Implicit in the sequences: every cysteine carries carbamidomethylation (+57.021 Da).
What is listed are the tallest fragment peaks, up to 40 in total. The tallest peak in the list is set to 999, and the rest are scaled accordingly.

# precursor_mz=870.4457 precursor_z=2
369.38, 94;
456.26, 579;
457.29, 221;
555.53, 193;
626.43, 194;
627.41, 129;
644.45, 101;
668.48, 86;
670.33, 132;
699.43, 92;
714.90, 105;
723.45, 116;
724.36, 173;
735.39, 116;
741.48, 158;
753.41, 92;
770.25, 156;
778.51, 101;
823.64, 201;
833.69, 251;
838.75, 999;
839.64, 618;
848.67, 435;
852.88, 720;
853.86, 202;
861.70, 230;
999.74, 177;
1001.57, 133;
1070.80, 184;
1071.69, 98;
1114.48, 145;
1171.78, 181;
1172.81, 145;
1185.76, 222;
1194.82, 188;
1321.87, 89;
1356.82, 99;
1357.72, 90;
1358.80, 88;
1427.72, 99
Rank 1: [+26.0157]-ASQAGQTALM[+15.9949]LAVSHGR - fairly high
Modified residues: an acetaldehyde adduct on the N-terminus and oxidation on M10
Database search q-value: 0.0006
Neutral mass: 1738.877 Da
Residues whose order the peaks leave open: A1-S2, G5-Q6, L9-M10, H15-R17
Annotation:
ion	m/z
y3	369.38
y4	456.26
y4 isotope	457.29
y5	555.53
y6	626.43
b7	670.33
b8-18	723.45
b8-17	724.36
b8	741.48
y15^2+	778.51
precursor-18^2+	861.70
y9	999.74
b10	1001.57
y10	1070.80
y10 isotope	1071.69
b11	1114.48
y11	1171.78
y11 isotope	1172.81
b12	1185.76
y13	1356.82
y13 isotope	1357.72
y14	1427.72

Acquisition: In terms of species, the sample is from Homo sapiens. The study asks how the paralogous pseudokinases NRBP1 and NRBP2 regulate LINE1 retrotransposition. Endogenous NRBP1/2 was immunoprecipitated from MCF-7 cells with an antibody recognising both proteins and compared with a normal rabbit IgG control, in three replicates, to define the interactome. CHAPS lysis, anti-NRBP1/2 or IgG immunoprecipitation on Protein G Dynabeads, 4–12% Bis-Tris gel, in-gel trypsin digestion; nanoLC C18 on LTQ Orbitrap XL (TOP5) or Orbitrap Elite (TOP25), data-dependent acquisition. Sample conditions: strain: MCF-7; material: cells; extract: immunoprecipitate, in-gel trypsin digest. The protease here was trypsin. The fragment scans are low resolution (about ±0.5 m/z).